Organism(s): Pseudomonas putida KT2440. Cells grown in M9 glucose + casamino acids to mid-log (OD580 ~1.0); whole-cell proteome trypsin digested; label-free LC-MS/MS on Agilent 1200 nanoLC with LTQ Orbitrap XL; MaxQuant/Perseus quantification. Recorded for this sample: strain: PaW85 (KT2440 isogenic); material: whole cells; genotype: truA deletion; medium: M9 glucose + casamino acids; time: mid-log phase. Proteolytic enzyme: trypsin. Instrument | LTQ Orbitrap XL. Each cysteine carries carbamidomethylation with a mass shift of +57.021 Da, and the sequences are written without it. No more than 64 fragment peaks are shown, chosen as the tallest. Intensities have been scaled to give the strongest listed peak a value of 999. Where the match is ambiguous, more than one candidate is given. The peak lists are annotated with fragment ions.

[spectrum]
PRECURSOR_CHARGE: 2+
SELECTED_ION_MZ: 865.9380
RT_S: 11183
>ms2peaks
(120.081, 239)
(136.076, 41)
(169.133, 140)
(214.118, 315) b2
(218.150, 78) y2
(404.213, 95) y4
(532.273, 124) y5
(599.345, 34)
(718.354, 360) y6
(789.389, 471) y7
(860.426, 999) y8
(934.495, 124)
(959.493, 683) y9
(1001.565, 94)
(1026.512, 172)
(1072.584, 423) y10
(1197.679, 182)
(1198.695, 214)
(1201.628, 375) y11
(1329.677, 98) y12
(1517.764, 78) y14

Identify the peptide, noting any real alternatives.
#1 VNSTQELVAAWQDAAK, probability 0.99

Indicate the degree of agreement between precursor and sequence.
Error in ppm: -1.2 (calculated m/z 865.9390).

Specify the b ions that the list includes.
b2.